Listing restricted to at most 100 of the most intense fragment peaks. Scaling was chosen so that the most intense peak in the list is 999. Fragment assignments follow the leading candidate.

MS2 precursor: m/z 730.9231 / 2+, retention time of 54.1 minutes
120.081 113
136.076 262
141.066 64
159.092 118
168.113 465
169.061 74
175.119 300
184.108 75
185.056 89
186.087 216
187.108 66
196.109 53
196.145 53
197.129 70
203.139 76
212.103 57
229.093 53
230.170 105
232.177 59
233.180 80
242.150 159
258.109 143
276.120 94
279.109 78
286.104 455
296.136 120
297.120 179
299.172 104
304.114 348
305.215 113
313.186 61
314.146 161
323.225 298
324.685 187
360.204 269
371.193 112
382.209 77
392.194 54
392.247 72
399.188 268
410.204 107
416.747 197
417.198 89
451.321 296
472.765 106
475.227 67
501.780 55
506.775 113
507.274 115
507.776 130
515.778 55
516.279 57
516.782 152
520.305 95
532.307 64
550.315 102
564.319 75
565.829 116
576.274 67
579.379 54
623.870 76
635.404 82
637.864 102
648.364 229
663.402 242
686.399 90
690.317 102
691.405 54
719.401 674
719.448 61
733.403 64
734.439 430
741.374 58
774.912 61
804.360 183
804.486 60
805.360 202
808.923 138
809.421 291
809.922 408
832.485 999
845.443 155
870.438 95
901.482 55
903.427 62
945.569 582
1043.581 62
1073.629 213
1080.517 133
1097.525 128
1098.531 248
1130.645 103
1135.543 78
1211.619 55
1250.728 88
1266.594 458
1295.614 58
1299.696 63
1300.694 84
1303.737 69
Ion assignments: y2 = 203.139, internal LQG = 299.172, cleaved tag = 305.215, y3-H2O = 313.186, internal QGQ = 314.146, y4-NH3 = 371.193, b1 = 392.247, y5 = 516.279, b2 = 520.305, b3 = 648.364, a4 = 691.405, b4 = 719.401, a5 = 804.486, b5 = 832.485, b6 = 945.569, b7 = 1073.629, b8 = 1130.645
Candidate: [TMTpro]-SQQALLQGQLA
P(correct): 0.99
Lower-ranked matches: none in contention
PTMs: a TMTpro tag on the N-terminus
Formula: C57[13C]7H110N16[15N]2O20
Calculated monoisotopic mass: 1459.8319 Da
Precursor mass error: -0.2 ppm
Intensity explained: 25%
Bond coverage: 9 of 10
Protein: General vesicular transport factor p115 (Uso1, Q9Z1Z0)
Species: Mus musculus
Neutral mass: 1459.832 Da
Termini: one end was not made by the enzyme
Stretches of unproven order: L10-A11

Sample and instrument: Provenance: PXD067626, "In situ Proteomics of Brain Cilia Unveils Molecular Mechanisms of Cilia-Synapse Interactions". The sample was prepared from Mus musculus. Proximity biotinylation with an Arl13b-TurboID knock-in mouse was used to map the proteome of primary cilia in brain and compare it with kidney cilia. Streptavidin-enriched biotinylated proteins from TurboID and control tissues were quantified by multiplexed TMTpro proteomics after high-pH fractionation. The sample: extract: streptavidin-enriched biotinylated proteins; fraction: fraction 6. Digestion was done with trypsin. Fragmentation | HCD.